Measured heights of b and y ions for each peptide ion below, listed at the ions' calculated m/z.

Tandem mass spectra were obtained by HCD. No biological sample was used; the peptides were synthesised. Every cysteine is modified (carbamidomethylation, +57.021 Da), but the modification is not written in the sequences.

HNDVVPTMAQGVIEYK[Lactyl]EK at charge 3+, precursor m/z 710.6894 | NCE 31
147.113 100 y1
252.109 2 b2
276.155 31 y2
320.171 3 y4^2+
367.136 7 b3
447.711 13 b8^2+
466.204 24 b4
476.271 24 y3
483.229 21 b9^2+
547.258 2 b10^2+
565.273 99 b5
575.769 52 b11^2+
625.303 10 b12^2+
639.335 41 y4
662.326 7 b6
746.367 9 b14^2+
763.373 31 b7
768.377 24 y5
783.398 1 y13^2+
881.461 77 y6
882.466 39 y15^2+
894.414 16 b8
965.451 28 b9
980.530 2 y7
1037.551 58 y8
1093.510 1 b10
1236.647 3 y10
1249.599 3 b12
1367.688 1 y11

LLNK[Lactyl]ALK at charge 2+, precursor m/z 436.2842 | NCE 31
147.113 53 y1
227.175 50 b2
260.197 20 y2
323.200 4 y5^2+
331.234 19 y3
341.218 8 b3
379.742 2 y6^2+
531.350 14 y4
612.372 7 b5
645.393 100 y5
725.456 2 b6
758.477 30 y6

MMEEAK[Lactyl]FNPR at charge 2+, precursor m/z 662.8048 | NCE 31
175.119 100 y1
263.088 48 b2
272.172 81 y2
386.215 38 y3
392.131 41 b3
467.243 4 y7^2+
521.173 9 b4
533.283 46 y4
592.211 3 b5
733.399 61 y5
804.436 44 y6
933.479 61 y7
1053.438 11 b8
1062.521 79 y8
1193.562 26 y9

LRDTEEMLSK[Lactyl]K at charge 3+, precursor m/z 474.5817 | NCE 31
147.113 48 y1
243.637 2 b4^2+
270.192 8 b2
274.176 17 y4^2+
339.696 3 y5^2+
347.229 31 y2
404.218 7 y6^2+
434.261 91 y3
486.267 11 b4
519.263 2 y8^2+
547.345 89 y4
615.310 38 b5
638.316 1 b10^2+
678.385 33 y5
744.352 100 b6
807.428 5 y6
875.393 23 b7

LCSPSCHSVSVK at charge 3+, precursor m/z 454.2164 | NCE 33
147.113 58 y1
246.181 18 y2
274.122 26 b2
328.690 6 y6^2+
333.213 28 y3
408.705 8 y7^2+
421.668 3 b7^2+
432.282 11 y4
452.221 26 y8^2+
500.748 100 y9^2+
519.314 33 y5
544.264 49 y10^2+
624.279 6 y11^2+
656.373 21 y6
816.403 25 y7
842.328 8 b7
903.435 49 y8
1000.488 58 y9